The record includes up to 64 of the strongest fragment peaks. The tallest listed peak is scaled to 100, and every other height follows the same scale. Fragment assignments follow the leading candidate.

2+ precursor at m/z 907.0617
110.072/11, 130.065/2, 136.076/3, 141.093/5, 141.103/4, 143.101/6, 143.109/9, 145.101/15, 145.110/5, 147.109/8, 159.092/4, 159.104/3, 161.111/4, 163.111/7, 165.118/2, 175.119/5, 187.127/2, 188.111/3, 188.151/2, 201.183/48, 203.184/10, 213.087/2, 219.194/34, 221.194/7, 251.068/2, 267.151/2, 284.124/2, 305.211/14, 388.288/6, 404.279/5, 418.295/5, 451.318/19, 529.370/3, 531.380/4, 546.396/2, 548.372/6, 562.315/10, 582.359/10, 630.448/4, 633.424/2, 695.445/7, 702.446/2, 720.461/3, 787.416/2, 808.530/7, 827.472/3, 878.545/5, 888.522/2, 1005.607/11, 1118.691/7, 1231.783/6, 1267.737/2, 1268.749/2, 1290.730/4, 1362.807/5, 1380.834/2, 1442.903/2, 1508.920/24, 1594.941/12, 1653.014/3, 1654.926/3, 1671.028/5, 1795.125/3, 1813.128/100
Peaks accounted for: immonium W at 159.09, tag ion at 305.21, y1 at 451.32, b2-NH3 at 529.37, b2 at 546.40, y2 at 582.36, b3 at 633.42, y3 at 695.45, b4-H2O at 702.45, b4 at 720.46, y4 at 808.53, b5-H2O at 888.52, b6 at 1005.61, b7 at 1118.69, b8 at 1231.78, y8 at 1267.74, y8 13C at 1268.75, b9 at 1362.81, y9 at 1380.83, p at 1813.13
Suggested sequence: [+304.2054]-KLSSWVLLMK[+304.2054] - uncertain, 55% or K[+304.2054]LSSWVLLMK[+304.2054] - uncertain, 45%
Observed mass: 1812.109 Da

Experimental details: The sample was taken from Homo sapiens. Sample details: material: wound scraping; clinical group: neuropathic diabetic foot ulcer. The protein sample was treated with trypsin for digestion. Data acquired on Q Exactive. Fragment m/z values are singly charged equivalents where a charge could be assigned, and as recorded otherwise.